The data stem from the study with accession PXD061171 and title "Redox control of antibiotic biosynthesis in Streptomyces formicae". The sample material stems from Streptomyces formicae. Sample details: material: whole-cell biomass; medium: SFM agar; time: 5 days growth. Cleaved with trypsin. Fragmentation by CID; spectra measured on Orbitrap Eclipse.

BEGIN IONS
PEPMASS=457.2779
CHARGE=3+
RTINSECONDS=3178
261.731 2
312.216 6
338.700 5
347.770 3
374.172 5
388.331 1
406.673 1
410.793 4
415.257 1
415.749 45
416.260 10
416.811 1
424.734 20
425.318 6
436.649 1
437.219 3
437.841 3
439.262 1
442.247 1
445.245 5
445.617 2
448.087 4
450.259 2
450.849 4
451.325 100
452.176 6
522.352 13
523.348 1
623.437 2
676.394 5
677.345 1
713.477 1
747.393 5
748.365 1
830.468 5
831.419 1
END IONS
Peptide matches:
1) [TMTpro]-ELEATAK[TMTpro]	0.99
Modified residues: a TMTpro tag on the N-terminus and a TMTpro tag on K7 | Formula: C48[13C]14H106N10[15N]4O19 | Calculated monoisotopic mass: 1368.8110 Da | Precursor error: +0.7 ppm | Share of listed intensity explained: 49% | Bond coverage: 4 of 6 | Precursor neutral mass: 1368.812 Da | Stretches of unproven order: E1-E3
Explained peaks: y3++ at 312.216, y1+ at 451.325, y2+ at 522.352, y2+ M+1 at 523.348, b3+ at 676.394, b4+ at 747.393, b5-H2O+ at 830.468